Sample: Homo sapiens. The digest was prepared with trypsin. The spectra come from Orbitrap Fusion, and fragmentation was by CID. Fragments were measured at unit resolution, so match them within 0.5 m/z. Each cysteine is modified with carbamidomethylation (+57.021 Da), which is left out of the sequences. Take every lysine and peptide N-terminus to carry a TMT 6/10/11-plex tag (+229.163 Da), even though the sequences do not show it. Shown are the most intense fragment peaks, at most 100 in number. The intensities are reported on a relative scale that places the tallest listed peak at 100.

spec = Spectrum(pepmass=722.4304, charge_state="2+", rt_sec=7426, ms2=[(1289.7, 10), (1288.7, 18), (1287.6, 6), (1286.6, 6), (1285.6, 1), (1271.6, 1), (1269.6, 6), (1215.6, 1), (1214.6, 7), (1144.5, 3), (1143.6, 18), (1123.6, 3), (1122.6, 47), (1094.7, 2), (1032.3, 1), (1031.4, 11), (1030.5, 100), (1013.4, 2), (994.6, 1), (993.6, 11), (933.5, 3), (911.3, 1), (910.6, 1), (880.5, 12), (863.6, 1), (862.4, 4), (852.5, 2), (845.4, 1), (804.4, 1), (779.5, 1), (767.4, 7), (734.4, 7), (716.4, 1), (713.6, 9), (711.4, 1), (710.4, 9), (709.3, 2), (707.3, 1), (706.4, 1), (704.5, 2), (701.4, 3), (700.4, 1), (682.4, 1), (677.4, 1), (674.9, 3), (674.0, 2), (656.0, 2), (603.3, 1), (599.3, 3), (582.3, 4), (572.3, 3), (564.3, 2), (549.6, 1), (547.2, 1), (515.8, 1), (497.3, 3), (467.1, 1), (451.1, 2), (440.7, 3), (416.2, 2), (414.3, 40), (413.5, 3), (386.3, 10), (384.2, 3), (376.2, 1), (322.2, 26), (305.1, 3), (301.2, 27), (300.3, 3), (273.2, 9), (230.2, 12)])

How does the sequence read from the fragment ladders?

The precursor at m/z 722.4304 with charge 2+ has a neutral mass of 1442.846 Da.

y series, reading in from the C-terminus, initial value water plus a proton (19.018):
y2 322.2: +303.2 = possibly F + R, or M(+15.99) + R (order not shown)
y ion 734.4: +412.2 = a gap, not read here
y ion 933.5: +199.1 = possibly A + Q (order not shown)
y ion 1030.5: +97.0 = P
y ion 1143.6: +113.1 = L/I
Whole peptide (MH+) minus the last y ion: 300.3 = A with the terminal +229.16

The b series is read from the N-terminus and starts from a proton (1.007):
b1 301.2: +300.2 = A with the terminal +229.16
b2 414.3: +113.1 = L/I
b4 582.3: +168.0 = possibly A + P (order not shown)
b5 710.4: +128.1 = Q
b6 767.4: +57.0 = G
b7 880.5: +113.1 = L/I
b8 993.6: +113.1 = L/I
b9 1122.6: +129.0 = E
b10 1269.6: +147.0 = F
Last b ion to MH+ minus water: 156.2 = R

Across the two ladders, b 582.3 to the complement of y 933.5: 70.9 = A

The matching peptide is ALPAQGLIEFR; 1442.845 Da is its calculated mass. The ladders do not distinguish L from I.

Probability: 0.99
Interpreted peaks: 273.2 [a1]; 301.2 [b1]; 305.1 [y2-NH3]; 322.2 [y2]; 386.3 [a2]; 414.3 [b2]; 572.3 [y10++]; 582.3 [b4]; 710.4 [b5]; 711.4 [b5 M+1]; 713.6 [p-H2O++]; 734.4 [y6]; 767.4 [b6]; 880.5 [b7]; 933.5 [y8]; 993.6 [b8]; 994.6 [b8 M+1]; 1030.5 [y9]; 1031.4 [y9 M+1]; 1094.7 [a9]; 1122.6 [b9]; 1123.6 [b9 M+1]; 1143.6 [y10]; 1144.5 [y10 M+1]; 1269.6 [b10]